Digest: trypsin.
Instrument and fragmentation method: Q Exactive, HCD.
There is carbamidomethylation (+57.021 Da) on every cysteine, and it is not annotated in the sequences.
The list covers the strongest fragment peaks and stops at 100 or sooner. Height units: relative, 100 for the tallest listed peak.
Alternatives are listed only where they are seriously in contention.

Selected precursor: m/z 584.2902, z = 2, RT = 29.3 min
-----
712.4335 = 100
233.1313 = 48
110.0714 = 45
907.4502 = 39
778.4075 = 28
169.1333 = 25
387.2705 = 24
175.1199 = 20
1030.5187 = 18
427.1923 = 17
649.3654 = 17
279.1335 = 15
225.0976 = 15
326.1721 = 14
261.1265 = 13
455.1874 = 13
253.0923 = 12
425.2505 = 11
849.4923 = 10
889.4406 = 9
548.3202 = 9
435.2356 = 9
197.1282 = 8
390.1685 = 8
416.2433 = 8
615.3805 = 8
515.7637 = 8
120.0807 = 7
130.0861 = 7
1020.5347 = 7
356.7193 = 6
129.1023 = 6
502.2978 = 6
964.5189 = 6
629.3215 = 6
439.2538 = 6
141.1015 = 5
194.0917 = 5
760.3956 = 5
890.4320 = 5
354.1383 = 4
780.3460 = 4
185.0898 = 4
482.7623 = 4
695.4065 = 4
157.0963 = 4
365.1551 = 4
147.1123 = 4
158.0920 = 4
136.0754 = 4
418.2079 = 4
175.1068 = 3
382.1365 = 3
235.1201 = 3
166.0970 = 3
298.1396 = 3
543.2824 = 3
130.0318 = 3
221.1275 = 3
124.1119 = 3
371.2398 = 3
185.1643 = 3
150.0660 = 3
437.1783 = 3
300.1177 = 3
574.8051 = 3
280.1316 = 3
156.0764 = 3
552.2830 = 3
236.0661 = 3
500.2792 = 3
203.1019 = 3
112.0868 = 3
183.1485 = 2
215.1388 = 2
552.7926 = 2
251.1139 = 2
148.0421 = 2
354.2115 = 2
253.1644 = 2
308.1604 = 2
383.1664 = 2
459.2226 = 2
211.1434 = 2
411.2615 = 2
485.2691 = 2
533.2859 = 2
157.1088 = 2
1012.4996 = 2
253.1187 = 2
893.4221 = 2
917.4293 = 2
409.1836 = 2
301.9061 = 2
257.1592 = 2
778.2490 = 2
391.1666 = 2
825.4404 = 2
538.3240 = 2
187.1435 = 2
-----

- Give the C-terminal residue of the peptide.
  Y = tyrosine.

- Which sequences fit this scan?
    M(+15.99)LEETIRPY	0.99

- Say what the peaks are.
  112.0868: R-NH3 immonium | 136.0754: Y immonium | 197.1282: b2-CH4SO+ | 233.1313: a2+ | 261.1265: b2+ | 279.1335: y2+ | 326.1721: b3-CH4SO+ | 371.2398: internal-TIR | 390.1685: b3+ | 418.2079: y3-NH3+ | 435.2356: y3+ | 500.2792: internal-ETIR | 548.3202: y4+ | 649.3654: y5+ | 760.3956: y6-H2O+ | 778.4075: y6+ | 825.4404: b7-CH4SO+ | 889.4406: b7+ | 890.4320: y7-NH3+ | 907.4502: y7+ | 1020.5347: y8+

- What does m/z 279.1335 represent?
  The annotation at m/z 279.1335 is y2+, which stands for the last 2 residues (PY), charge 1+.

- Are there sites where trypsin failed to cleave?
  No missed sites.

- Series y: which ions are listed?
  y2, y3, y4, y5, y6, y7 and y8.

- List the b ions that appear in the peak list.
  b2, b3 and b7.